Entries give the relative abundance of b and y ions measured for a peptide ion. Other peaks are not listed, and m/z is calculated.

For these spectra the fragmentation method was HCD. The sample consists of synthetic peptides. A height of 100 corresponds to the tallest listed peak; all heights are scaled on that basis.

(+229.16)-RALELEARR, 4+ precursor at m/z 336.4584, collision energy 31
x:166.114; rel:1; assignment:y_2 2+
x:175.119; rel:38; assignment:y_1
x:193.639; rel:10; assignment:b_1 2+
x:201.632; rel:100; assignment:y_3 2+
x:229.158; rel:4; assignment:b_2 2+
x:266.154; rel:5; assignment:y_4 2+
x:285.700; rel:13; assignment:b_3 2+
x:322.696; rel:23; assignment:y_5 2+
x:331.220; rel:1; assignment:y_2
x:350.221; rel:69; assignment:b_4 2+
x:387.217; rel:29; assignment:y_6 2+
x:390.238; rel:4; assignment:b_8 3+
x:402.257; rel:3; assignment:y_3
x:406.763; rel:18; assignment:b_5 2+
x:443.759; rel:11; assignment:y_7 2+
x:471.285; rel:34; assignment:b_6 2+
x:479.277; rel:13; assignment:y_8 2+
x:506.803; rel:4; assignment:b_7 2+
x:531.300; rel:3; assignment:y_4
x:570.393; rel:2; assignment:b_3
x:644.384; rel:1; assignment:y_5
x:699.435; rel:12; assignment:b_4
x:812.519; rel:3; assignment:b_5

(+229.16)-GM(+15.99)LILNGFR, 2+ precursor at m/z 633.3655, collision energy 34
x:175.119; rel:100; assignment:y_1
x:287.192; rel:26; assignment:b_1
x:322.187; rel:7; assignment:y_2
x:379.209; rel:15; assignment:y_3
x:434.227; rel:14; assignment:b_2
x:493.252; rel:14; assignment:y_4
x:547.311; rel:9; assignment:b_3
x:606.336; rel:25; assignment:y_5
x:660.395; rel:42; assignment:b_4
x:719.420; rel:21; assignment:y_6
x:773.479; rel:18; assignment:b_5
x:832.504; rel:19; assignment:y_7
x:887.522; rel:11; assignment:b_6
x:944.544; rel:10; assignment:b_7
x:1091.612; rel:6; assignment:b_8

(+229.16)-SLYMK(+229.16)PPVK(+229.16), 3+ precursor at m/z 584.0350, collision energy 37
x:286.702; rel:3; assignment:y_3 2+
x:317.202; rel:15; assignment:b_1
x:335.228; rel:8; assignment:y_4 2+
x:376.276; rel:30; assignment:y_1
x:430.286; rel:15; assignment:b_2
x:475.344; rel:4; assignment:y_2
x:513.857; rel:7; assignment:y_5 2+
x:541.328; rel:61; assignment:b_5 2+
x:572.397; rel:29; assignment:y_3
x:579.378; rel:7; assignment:y_6 2+
x:589.854; rel:3; assignment:b_6 2+
x:593.350; rel:19; assignment:b_3
x:660.909; rel:12; assignment:y_7 2+
x:669.450; rel:100; assignment:y_4
x:687.915; rel:8; assignment:b_8 2+
x:717.451; rel:8; assignment:y_8 2+
x:724.390; rel:14; assignment:b_4
x:1026.708; rel:2; assignment:y_5
x:1081.648; rel:3; assignment:b_5

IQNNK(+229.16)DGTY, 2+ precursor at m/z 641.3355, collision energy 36
x:182.081; rel:14; assignment:y_1
x:242.150; rel:35; assignment:b_2
x:283.129; rel:6; assignment:y_2
x:356.193; rel:3; assignment:b_3
x:406.721; rel:7; assignment:y_5 2+
x:812.435; rel:34; assignment:y_5
x:827.494; rel:5; assignment:b_5
x:926.478; rel:28; assignment:y_6
x:942.521; rel:7; assignment:b_6
x:1040.521; rel:100; assignment:y_7
x:1168.580; rel:6; assignment:y_8

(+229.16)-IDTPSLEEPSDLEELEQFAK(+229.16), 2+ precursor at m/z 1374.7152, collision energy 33
x:343.254; rel:24; assignment:b_1
x:376.276; rel:36; assignment:y_1
x:447.313; rel:28; assignment:y_2
x:458.281; rel:100; assignment:b_2
x:559.329; rel:59; assignment:b_3
x:594.381; rel:20; assignment:y_3
x:722.440; rel:26; assignment:y_4
x:743.414; rel:14; assignment:b_5
x:851.482; rel:14; assignment:y_5
x:856.498; rel:18; assignment:b_6
x:964.567; rel:11; assignment:y_6
x:985.540; rel:30; assignment:b_7
x:1093.609; rel:14; assignment:y_7
x:1095.554; rel:9; assignment:y_17 2+
x:1114.583; rel:53; assignment:b_8
x:1222.652; rel:7; assignment:y_8
x:1298.668; rel:6; assignment:b_10
x:1335.736; rel:27; assignment:y_9
x:1413.695; rel:18; assignment:b_11
x:1634.848; rel:30; assignment:y_12
x:1763.890; rel:8; assignment:y_13

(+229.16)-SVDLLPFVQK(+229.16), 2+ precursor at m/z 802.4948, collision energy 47
x:317.202; rel:31; assignment:b_1
x:376.276; rel:16; assignment:y_1
x:416.271; rel:9; assignment:b_2
x:504.334; rel:10; assignment:y_2
x:531.298; rel:100; assignment:b_3
x:603.403; rel:5; assignment:y_3
x:644.382; rel:18; assignment:b_4
x:750.471; rel:2; assignment:y_4
x:757.466; rel:6; assignment:b_5
x:847.524; rel:5; assignment:y_5

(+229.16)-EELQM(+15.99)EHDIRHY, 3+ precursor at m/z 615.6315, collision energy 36
x:182.081; rel:7; assignment:y_1
x:294.666; rel:2; assignment:y_4 2+
x:319.140; rel:20; assignment:y_2
x:359.213; rel:14; assignment:b_1
x:420.709; rel:28; assignment:y_6 2+
x:475.241; rel:14; assignment:y_3
x:485.230; rel:4; assignment:y_7 2+
x:488.255; rel:100; assignment:b_2
x:558.748; rel:1; assignment:y_8 2+
x:571.771; rel:3; assignment:b_7 2+
x:588.325; rel:82; assignment:y_4
x:601.339; rel:96; assignment:b_3
x:629.285; rel:15; assignment:b_8 2+
x:703.352; rel:67; assignment:y_5
x:729.398; rel:78; assignment:b_4
x:763.877; rel:8; assignment:b_10 2+
x:840.411; rel:43; assignment:y_6
x:876.433; rel:7; assignment:b_5
x:969.454; rel:22; assignment:y_7
x:1005.476; rel:11; assignment:b_6
x:1116.489; rel:3; assignment:y_8

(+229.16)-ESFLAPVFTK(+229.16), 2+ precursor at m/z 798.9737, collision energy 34
x:359.213; rel:53; assignment:b_1
x:376.276; rel:43; assignment:y_1
x:410.760; rel:3; assignment:y_5 2+
x:446.245; rel:32; assignment:b_2
x:477.323; rel:34; assignment:y_2
x:593.313; rel:51; assignment:b_3
x:624.392; rel:34; assignment:y_3
x:706.397; rel:69; assignment:b_4
x:723.460; rel:5; assignment:y_4
x:777.434; rel:89; assignment:b_5
x:820.513; rel:100; assignment:y_5
x:874.487; rel:3; assignment:b_6
x:891.550; rel:32; assignment:y_6
x:973.556; rel:9; assignment:b_7
x:1004.634; rel:11; assignment:y_7
x:1120.624; rel:4; assignment:b_8
x:1151.703; rel:4; assignment:y_8
x:1221.672; rel:1; assignment:b_9
x:1238.735; rel:5; assignment:y_9

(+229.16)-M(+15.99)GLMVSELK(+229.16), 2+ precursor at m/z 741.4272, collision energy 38
x:376.276; rel:100; assignment:y_1
x:377.206; rel:14; assignment:b_1
x:434.227; rel:11; assignment:b_2
x:489.360; rel:75; assignment:y_2
x:547.311; rel:19; assignment:b_3
x:618.402; rel:30; assignment:y_3
x:678.352; rel:18; assignment:b_4
x:705.434; rel:86; assignment:y_4
x:777.420; rel:10; assignment:b_5
x:804.503; rel:40; assignment:y_5
x:864.452; rel:3; assignment:b_6
x:935.543; rel:34; assignment:y_6
x:993.495; rel:6; assignment:b_7
x:1048.627; rel:9; assignment:y_7
x:1105.649; rel:37; assignment:y_8

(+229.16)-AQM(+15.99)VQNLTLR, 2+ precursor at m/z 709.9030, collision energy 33
x:175.119; rel:100; assignment:y_1
x:288.203; rel:16; assignment:y_2
x:301.207; rel:78; assignment:b_1
x:389.251; rel:14; assignment:y_3
x:429.266; rel:53; assignment:b_2
x:502.335; rel:8; assignment:y_4
x:576.301; rel:20; assignment:b_3
x:616.378; rel:11; assignment:y_5
x:675.370; rel:24; assignment:b_4
x:744.436; rel:23; assignment:y_6
x:803.428; rel:14; assignment:b_5
x:843.505; rel:23; assignment:y_7
x:917.471; rel:13; assignment:b_6
x:990.540; rel:4; assignment:y_8
x:1030.555; rel:7; assignment:b_7
x:1118.599; rel:8; assignment:y_9
x:1131.603; rel:7; assignment:b_8
x:1244.687; rel:5; assignment:b_9

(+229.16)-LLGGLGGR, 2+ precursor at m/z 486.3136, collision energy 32
x:175.119; rel:41; assignment:y_1
x:232.140; rel:3; assignment:y_2
x:289.162; rel:3; assignment:y_3
x:343.254; rel:72; assignment:b_1
x:402.246; rel:3; assignment:y_4
x:456.338; rel:34; assignment:b_2
x:459.267; rel:8; assignment:y_5
x:513.360; rel:14; assignment:b_3
x:516.289; rel:50; assignment:y_6
x:570.381; rel:62; assignment:b_4
x:629.373; rel:100; assignment:y_7
x:683.465; rel:59; assignment:b_5
x:740.487; rel:45; assignment:b_6
x:797.508; rel:46; assignment:b_7

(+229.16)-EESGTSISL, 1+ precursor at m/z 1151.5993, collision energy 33
x:359.213; rel:33; assignment:b_1
x:488.255; rel:39; assignment:b_2
x:575.287; rel:34; assignment:b_3
x:632.309; rel:27; assignment:b_4
x:733.357; rel:51; assignment:b_5
x:820.389; rel:100; assignment:b_6
x:933.473; rel:59; assignment:b_7
x:1020.505; rel:35; assignment:b_8

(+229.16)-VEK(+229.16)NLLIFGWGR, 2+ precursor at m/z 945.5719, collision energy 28
x:175.119; rel:59; assignment:y_1
x:232.140; rel:23; assignment:y_2
x:329.239; rel:64; assignment:b_1
x:418.220; rel:12; assignment:y_3
x:458.281; rel:49; assignment:b_2
x:475.241; rel:45; assignment:y_4
x:578.379; rel:86; assignment:b_6 2+
x:622.310; rel:69; assignment:y_5
x:634.921; rel:84; assignment:b_7 2+
x:708.455; rel:61; assignment:b_8 2+
x:716.935; rel:100; assignment:y_10 2+
x:735.394; rel:39; assignment:y_6
x:736.966; rel:71; assignment:b_9 2+
x:781.456; rel:54; assignment:y_11 2+
x:815.539; rel:26; assignment:b_3
x:830.005; rel:26; assignment:b_10 2+
x:848.478; rel:35; assignment:y_7
x:858.516; rel:40; assignment:b_11 2+
x:929.582; rel:39; assignment:b_4
x:961.562; rel:26; assignment:y_8
x:1042.666; rel:52; assignment:b_5
x:1075.605; rel:41; assignment:y_9
x:1155.750; rel:77; assignment:b_6
x:1268.834; rel:72; assignment:b_7
x:1415.903; rel:35; assignment:b_8
x:1432.863; rel:50; assignment:y_10
x:1472.924; rel:21; assignment:b_9
x:1561.905; rel:64; assignment:y_11
x:1716.025; rel:53; assignment:b_11